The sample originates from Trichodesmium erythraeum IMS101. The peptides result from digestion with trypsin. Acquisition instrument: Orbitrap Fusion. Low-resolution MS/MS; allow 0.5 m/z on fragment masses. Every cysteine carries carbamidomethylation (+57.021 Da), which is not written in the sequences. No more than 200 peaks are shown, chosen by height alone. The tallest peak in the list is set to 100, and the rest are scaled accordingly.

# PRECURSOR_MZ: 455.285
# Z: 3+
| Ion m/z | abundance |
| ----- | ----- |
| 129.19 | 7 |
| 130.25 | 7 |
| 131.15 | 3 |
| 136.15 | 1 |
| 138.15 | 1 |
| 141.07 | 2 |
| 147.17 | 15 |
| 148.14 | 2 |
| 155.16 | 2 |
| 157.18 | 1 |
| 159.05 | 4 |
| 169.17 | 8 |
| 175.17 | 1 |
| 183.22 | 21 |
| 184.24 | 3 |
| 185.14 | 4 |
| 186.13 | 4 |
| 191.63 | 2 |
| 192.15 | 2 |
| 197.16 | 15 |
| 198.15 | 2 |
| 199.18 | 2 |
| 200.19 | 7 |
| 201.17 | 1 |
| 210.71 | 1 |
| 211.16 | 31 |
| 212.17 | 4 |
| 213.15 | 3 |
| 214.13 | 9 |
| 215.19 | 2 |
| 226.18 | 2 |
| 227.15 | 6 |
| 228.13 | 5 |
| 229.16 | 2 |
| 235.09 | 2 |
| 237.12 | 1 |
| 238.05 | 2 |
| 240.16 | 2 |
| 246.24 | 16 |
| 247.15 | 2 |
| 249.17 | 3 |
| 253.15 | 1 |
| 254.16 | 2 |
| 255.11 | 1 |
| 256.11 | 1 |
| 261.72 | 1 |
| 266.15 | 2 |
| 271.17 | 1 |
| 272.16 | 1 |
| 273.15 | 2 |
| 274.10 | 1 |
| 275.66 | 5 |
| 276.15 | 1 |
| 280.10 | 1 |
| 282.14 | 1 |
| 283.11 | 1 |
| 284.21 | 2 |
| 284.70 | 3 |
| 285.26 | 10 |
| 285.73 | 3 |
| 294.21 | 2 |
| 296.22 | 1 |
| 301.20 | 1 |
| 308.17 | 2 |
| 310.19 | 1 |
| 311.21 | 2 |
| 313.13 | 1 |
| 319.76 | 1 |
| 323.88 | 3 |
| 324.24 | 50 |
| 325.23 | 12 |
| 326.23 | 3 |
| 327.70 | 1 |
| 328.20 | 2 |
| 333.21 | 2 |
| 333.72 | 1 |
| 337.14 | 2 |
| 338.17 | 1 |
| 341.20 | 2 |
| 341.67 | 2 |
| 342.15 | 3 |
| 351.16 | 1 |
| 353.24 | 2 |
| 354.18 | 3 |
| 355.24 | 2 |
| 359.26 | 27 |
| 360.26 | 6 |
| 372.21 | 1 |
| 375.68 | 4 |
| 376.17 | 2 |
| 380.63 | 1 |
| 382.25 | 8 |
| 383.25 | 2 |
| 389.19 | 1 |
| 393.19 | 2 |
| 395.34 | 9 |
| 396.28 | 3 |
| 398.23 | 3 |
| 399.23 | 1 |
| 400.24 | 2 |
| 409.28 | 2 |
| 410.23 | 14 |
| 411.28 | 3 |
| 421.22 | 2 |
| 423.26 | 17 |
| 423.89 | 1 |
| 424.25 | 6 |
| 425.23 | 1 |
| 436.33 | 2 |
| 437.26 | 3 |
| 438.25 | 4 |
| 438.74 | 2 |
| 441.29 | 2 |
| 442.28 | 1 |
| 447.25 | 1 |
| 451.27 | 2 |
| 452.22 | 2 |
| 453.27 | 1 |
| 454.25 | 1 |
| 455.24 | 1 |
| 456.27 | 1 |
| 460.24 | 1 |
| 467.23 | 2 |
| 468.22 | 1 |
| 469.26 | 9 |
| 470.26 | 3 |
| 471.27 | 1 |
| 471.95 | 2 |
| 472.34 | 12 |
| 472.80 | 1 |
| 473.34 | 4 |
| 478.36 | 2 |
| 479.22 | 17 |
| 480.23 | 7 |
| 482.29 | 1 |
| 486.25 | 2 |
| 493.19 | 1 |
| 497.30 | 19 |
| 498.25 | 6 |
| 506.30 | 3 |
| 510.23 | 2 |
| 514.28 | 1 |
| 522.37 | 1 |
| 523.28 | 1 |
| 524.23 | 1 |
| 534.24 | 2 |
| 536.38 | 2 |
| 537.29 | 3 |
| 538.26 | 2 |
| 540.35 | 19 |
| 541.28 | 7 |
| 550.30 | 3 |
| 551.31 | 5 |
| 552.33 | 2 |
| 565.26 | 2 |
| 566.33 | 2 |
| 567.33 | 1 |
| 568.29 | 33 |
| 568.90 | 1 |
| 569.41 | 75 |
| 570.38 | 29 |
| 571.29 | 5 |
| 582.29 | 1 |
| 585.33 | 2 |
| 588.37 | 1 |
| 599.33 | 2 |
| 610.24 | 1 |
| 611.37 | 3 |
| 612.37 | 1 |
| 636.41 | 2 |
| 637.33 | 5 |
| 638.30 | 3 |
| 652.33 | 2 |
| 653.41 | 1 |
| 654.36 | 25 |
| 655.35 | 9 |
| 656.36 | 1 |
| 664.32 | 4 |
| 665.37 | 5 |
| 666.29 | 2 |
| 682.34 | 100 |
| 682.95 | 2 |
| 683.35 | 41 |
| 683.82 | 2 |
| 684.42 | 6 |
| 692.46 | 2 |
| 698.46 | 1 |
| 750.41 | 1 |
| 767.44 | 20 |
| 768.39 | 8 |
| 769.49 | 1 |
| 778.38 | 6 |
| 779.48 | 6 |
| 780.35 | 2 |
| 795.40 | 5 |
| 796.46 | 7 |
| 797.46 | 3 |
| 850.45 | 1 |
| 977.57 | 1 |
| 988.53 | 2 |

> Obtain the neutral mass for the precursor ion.
1362.833 Da [(m/z − 1.00728) × 3].

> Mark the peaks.
y1 +K 147.17, y2 +V 246.24, y3 +L 359.26, y4 +I 472.34, y5 +P 569.41, y7 +NL 796.46, b2 +GR 214.13, b4 +PV 410.23, b5 +S 497.30, b6 +A 568.29, b7 +N 682.34, b8 +L 795.40, b4-NH3 393.19, b5-H2O 479.22, y12++ or a7 654.36, y3 isotope 360.26, b4 isotope 411.28, b5 isotope 498.25, y5 isotope 570.38, y7 isotope 797.46

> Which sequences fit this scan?
GRPVSANLPILVK
Posterior probability: 0.99

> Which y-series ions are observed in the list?
y1, y2, y3, y4, y5 and y7.

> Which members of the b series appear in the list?
b2, b4, b5, b6, b7 and b8.

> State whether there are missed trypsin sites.
None.

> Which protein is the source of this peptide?
Ferredoxin thioredoxin reductase, alpha chain (Tery_1949, Q113X2), residues 44 to 56.